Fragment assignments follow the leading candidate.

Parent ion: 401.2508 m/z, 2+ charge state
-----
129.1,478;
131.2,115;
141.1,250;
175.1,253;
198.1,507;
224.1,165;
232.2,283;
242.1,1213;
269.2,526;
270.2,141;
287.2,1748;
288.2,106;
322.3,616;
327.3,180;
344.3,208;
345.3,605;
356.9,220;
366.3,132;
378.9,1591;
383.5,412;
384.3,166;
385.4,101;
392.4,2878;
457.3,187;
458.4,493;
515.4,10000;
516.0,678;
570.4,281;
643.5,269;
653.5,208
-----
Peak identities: a1+ 131.2, y1+ 175.1, y2+ 232.2, b2-H2O+ 269.2, b2+ 287.2, y6++ 322.3, b3+ 344.3, y3+ 345.3, precursor-H2O++ 392.4, b4+ 457.3, y4+ 458.4, y5+ 515.4, b5+ 570.4, y6+ 643.5
Proposed sequence: [Carbamidomethyl]-TKGILGR - 85%
Mods: carbamidomethylation on the N-terminus; Theoretical neutral mass: 800.4868 Da; Observed mass: 800.487 Da; Order taken from the database: none

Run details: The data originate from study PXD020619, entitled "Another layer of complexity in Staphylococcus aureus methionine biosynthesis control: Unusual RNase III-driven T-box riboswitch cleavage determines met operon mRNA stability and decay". Source species: Staphylococcus aureus subsp. aureus str. Newman. Proteins were proteolysed with trypsin. The technique used to fragment the peptides was CID. MS2 resolution: low (0.5 m/z tolerance).